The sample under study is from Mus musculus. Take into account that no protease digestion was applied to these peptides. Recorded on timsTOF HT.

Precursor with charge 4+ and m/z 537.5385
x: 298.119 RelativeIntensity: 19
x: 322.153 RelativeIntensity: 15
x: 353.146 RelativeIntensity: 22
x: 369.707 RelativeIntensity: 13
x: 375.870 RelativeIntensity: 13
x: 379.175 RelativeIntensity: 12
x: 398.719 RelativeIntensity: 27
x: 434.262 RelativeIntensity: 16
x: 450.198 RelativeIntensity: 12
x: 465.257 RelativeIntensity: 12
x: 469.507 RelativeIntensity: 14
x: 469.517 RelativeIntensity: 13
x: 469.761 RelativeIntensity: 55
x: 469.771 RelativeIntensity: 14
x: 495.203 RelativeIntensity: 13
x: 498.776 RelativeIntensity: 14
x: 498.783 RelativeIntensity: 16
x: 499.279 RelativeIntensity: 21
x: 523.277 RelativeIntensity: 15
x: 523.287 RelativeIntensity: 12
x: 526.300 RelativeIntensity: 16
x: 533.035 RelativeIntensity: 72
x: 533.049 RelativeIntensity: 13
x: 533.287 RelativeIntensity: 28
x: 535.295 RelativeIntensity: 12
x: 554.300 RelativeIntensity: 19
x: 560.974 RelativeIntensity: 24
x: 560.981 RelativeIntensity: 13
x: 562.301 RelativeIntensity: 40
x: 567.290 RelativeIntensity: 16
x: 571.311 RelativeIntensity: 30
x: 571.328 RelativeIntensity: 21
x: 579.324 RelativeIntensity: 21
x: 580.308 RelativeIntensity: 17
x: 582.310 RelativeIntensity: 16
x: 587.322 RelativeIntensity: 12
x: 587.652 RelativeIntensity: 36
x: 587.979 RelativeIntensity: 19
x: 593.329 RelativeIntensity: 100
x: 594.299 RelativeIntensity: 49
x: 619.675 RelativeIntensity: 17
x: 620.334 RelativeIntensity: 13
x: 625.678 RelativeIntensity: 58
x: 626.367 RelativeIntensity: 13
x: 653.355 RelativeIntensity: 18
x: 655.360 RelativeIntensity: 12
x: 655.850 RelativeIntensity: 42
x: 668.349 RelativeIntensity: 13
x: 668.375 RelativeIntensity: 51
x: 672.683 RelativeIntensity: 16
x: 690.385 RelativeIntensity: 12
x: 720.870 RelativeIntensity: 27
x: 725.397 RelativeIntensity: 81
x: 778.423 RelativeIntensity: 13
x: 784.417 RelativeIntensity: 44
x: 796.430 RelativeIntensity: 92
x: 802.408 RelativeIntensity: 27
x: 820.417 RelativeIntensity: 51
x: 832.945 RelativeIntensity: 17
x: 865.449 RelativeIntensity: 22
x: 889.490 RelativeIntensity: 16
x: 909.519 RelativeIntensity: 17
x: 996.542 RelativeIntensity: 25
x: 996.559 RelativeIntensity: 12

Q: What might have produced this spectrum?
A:
* QGSPPLKEWQSLAGPHSSKL | confident

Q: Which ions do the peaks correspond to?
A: {"322.153": "internal-PHS", "353.146": "b(4)-NH3", "379.175": "internal-GPHS", "398.719": "y(8)^2", "434.262": "y(4)", "450.198": "b(5)-NH3", "469.507": "y(17)^4", "498.776": "y(10)^2", "523.277": "y(14)^3", "533.035": "precursor-H2O^4", "533.287": "precursor-NH3^4", "554.300": "y(5)-NH3", "560.974": "y(15)^3", "562.301": "b(6)-H2O", "567.290": "b(10)-H2O^2", "571.328": "y(5)", "580.308": "b(6)", "593.329": "y(16)^3", "625.678": "y(17)^3", "655.850": "y(12)^2", "668.375": "y(6)", "672.683": "b(19)^3", "690.385": "b(7)-H2O", "725.397": "y(7)", "778.423": "y(8)-H2O", "784.417": "y(14)^2", "796.430": "y(8)", "820.417": "b(8)-NH3", "889.490": "y(16)^2", "909.519": "y(9)", "996.542": "y(10)"}